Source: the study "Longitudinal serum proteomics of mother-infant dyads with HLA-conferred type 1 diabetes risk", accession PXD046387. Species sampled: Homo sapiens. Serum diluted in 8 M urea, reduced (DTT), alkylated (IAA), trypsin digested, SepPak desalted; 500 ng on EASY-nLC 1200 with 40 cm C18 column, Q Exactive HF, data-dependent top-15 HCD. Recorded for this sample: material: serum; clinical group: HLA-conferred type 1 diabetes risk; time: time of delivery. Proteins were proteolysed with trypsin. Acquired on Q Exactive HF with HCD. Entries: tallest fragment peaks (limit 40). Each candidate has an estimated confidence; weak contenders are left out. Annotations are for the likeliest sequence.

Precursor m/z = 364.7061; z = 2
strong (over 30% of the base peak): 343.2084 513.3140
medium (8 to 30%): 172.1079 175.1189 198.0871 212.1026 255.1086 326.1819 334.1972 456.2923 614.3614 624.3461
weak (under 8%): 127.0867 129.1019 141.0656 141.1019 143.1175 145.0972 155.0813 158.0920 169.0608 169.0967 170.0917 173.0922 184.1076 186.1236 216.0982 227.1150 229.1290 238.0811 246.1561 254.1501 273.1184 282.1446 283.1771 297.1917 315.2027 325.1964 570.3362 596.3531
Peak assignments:
141.0656	b2-H2O
141.1019	int. PA-CO
158.0920	y1-NH3
169.0967	int. PA
175.1189	y1
198.0871	b3-H2O
216.0982	b3
229.1290	y2-NH3
246.1561	y2
255.1086	b4-H2O
273.1184	b4
325.1964	y3-H2O
326.1819	y3-NH3
343.2084	y3
456.2923	y4
513.3140	y5
570.3362	y6
Best match: ASGGLPAR
Certainty: weak, 45%
Close rivals: ASGGPLAR - very weak, 30%
Precursor neutral mass: 727.398 Da